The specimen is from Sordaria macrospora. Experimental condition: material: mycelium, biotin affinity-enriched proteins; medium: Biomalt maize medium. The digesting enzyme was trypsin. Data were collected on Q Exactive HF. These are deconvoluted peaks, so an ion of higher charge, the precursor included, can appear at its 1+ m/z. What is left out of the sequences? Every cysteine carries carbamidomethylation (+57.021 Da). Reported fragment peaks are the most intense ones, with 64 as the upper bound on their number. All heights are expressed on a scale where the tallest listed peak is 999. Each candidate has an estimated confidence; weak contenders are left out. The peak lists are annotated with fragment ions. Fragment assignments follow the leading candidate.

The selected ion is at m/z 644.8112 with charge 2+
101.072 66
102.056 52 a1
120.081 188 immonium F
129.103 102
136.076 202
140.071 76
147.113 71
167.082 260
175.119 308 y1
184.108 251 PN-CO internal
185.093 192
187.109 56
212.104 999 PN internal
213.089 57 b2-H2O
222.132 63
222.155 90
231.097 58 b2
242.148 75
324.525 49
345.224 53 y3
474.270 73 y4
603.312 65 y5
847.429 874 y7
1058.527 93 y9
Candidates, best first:
  ETPNPFEEGIR (confidence 0.99)
PTMs: none | Molecular formula: C56H85N15O20 | Monoisotopic mass: 1287.6095 Da | Taxon: Sordaria macrospora